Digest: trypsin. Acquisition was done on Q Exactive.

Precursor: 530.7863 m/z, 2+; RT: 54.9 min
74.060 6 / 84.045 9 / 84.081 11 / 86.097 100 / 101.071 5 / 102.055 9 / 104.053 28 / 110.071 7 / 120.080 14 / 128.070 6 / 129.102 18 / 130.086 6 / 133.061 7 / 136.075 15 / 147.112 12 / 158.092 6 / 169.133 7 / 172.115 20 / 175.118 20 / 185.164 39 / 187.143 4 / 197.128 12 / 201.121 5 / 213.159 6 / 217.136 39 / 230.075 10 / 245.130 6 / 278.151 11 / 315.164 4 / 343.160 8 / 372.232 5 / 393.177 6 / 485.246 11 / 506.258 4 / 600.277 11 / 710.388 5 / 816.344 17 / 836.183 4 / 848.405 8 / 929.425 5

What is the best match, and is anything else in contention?
* LVDNIIDMK - almost certain

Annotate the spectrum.
imm. L/I	86.097
a2	185.164
imm. M	104.053
y1-H2O	129.102
y1	147.112
imm. K-NH3	84.081
y2	278.151
int DN	230.075
y7	848.405
int DNI	343.160
y3	393.177
y1-NH3	130.086
b2	213.159
y4	506.258
Likely also present: MLTDDFYR/2 at m/z 530.74, with y1 175.118, b2 245.130, y3 485.246, y4 600.277, y6 816.344, y7 929.425